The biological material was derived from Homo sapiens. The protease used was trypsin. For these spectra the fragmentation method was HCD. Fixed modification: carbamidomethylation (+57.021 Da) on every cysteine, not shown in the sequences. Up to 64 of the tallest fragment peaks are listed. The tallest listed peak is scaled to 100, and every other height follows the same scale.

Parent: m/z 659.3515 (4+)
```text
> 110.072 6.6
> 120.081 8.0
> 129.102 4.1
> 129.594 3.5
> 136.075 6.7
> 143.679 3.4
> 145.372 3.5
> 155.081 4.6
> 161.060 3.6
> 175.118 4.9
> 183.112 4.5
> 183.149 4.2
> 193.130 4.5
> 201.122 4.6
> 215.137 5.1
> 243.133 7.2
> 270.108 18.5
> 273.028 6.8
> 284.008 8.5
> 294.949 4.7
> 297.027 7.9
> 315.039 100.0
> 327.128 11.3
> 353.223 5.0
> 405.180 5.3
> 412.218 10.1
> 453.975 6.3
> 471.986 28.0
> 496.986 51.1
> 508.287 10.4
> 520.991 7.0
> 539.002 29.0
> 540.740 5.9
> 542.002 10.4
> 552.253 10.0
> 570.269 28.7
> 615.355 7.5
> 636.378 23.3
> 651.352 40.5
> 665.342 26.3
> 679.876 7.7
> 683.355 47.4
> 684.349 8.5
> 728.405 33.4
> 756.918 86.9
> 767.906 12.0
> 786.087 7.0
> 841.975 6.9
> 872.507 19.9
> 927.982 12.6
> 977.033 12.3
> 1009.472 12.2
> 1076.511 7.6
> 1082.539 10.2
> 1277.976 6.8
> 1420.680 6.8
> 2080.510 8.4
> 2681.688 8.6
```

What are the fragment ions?
y1+ +R (175.12), y4+ +SVF (508.29), y5+ +K (636.38), y7+ +HV (872.51), y10++ +LML (615.36), y11++ +E (679.88), y12++ +P (728.41), y13++ +G (756.92), y15++ +GI (841.98), y17++ +GD (927.98), y18+++ +P (651.35), b5+ (570.27), b6+ +I (683.36), b10+ (1009.47), b5-H2O+ (552.25), b6-H2O+ (665.34), internal PG (155.08), internal TV-H2O (183.11), internal TV (201.12), internal EL-CO (215.14), internal EL (243.13), internal PGD (270.11), internal PGDG (327.13), immonium H (110.07), immonium F (120.08)

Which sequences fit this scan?
HTVTMIPGDGIGPELMLHVKSVFR, firm, 99%